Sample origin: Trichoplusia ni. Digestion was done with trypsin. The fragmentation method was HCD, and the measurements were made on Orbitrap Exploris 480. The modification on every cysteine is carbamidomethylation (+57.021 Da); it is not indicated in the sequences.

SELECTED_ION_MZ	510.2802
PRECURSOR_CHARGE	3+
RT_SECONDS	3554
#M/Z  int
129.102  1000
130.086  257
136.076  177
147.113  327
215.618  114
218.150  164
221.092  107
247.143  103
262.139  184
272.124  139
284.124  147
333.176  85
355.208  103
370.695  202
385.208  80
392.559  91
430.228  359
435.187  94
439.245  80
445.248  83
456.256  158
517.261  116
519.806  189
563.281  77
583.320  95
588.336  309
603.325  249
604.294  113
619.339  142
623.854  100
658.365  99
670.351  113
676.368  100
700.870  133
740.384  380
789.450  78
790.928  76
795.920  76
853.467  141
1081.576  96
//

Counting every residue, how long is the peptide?
Residues: 13.

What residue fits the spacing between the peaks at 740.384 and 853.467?
gap=113.083; residue=leucine or isoleucine (L/I); residue mass=113.084

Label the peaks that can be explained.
{"147.11": "y1 +K", "218.15": "y2 +A", "355.21": "y3 +H", "456.26": "y4 +T", "603.33": "y5 +F", "740.38": "y6 +H", "370.70": "y6^2", "853.47": "y7 +I", "1081.58": "y9 +DL", "619.34": "y11^2 +GV", "700.87": "y12^2 +Y", "563.28": "b5", "676.37": "b6 +L", "789.45": "b7 +I", "129.10": "y1-18", "130.09": "y1-17", "221.09": "internal YG", "272.12": "internal GVD", "385.21": "internal GVDL", "435.19": "internal YGVD", "136.08": "imm Y"}

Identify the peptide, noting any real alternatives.
1. KYGVDLIHFTHAK 99%

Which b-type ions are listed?
b5, b6 and b7.

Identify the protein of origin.
WD repeat-containing protein 82 (LOC113501566, A0A7E5WCY0), residues 64 to 76.

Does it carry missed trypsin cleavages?
1 found, after K1.

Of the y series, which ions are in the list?
y1, y2, y3, y4, y5, y6, y7, y9, y11 and y12.